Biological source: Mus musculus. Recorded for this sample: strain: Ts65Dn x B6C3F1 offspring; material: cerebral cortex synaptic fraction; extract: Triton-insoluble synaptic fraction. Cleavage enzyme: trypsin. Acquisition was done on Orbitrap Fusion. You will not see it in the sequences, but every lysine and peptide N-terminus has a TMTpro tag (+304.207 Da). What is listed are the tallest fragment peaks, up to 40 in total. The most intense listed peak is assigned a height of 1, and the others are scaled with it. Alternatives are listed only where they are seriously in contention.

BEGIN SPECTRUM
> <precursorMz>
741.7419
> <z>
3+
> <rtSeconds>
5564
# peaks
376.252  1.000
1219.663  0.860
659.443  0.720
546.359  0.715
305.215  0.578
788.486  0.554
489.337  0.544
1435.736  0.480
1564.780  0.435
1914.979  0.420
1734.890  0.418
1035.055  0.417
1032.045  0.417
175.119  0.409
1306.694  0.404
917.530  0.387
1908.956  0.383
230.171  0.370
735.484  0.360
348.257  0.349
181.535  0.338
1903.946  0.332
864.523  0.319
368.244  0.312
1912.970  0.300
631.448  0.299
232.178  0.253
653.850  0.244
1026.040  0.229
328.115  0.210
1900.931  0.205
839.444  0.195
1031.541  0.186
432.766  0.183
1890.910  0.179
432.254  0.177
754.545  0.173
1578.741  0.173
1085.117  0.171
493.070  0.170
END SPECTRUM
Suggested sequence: ALGLEESPEEEGKAR [very high, 99%]
Modified residues: only the fixed ones
Error: -0.0 ppm
Backbone bonds with an ion: 10 of 14
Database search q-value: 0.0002
Source protein: Microtubule-associated protein 1A (Map1a, Q9QYR6)
Location: 1600-1614
Protein's organism: Mus musculus
Observed mass: 2222.204 Da
Order taken from the database: P8-E10, G12-A14
What each peak is:
y1 175.119
y4 735.484
y4 2+ 368.244
y5 864.523
y5 2+ 432.766
y8 1219.663
y9 1306.694
y9 2+ 653.850
y10 1435.736
y11 1564.780
y12 2+ 839.444
y13 1734.890
b1 376.252
b2 489.337
b3 546.359
b4 659.443
b5 788.486
b6 917.530
a1 348.257
a4 631.448
tag ion 305.215